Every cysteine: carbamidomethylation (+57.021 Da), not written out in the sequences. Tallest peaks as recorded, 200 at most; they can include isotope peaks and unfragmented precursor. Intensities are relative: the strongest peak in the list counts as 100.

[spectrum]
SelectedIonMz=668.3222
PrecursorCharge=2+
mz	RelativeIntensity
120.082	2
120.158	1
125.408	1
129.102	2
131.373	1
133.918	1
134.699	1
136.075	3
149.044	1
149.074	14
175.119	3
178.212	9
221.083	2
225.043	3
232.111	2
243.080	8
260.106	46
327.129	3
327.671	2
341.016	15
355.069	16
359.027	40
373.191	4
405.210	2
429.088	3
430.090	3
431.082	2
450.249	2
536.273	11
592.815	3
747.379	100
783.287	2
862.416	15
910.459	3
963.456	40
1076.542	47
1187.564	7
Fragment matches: 120.082 Imm-F; 175.119 y1; 232.111 a2; 243.080 b2-NH3; 260.106 b2; 373.191 b3; 450.249 y3; 747.379 y6; 862.416 y7; 963.456 y8; 1076.542 y9; 1187.564 y10-NH3
Match: MQITDPAEFQR 99%
Modifications: none; Chemical formula: C57H90N16O19S; Monoisotopic mass: 1334.6289 Da; Precursor error: +0.7 ppm; Share of listed intensity explained: 66%; Bond coverage: 6 of 10; Organism: Trichoplusia ni; Precursor neutral mass: 1334.630 Da

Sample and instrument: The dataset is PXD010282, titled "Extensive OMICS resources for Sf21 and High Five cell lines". The study's record names Spodoptera frugiperda and Trichoplusia ni. Sample details: strain: High Five; material: cells; extract: tryptic peptides, high pH reversed-phase prefractionated; method: MaxQuant Andromeda peak list, HCD FTMS. Proteolysis: trypsin. Fragment m/z values are singly charged equivalents where a charge could be assigned, and as recorded otherwise.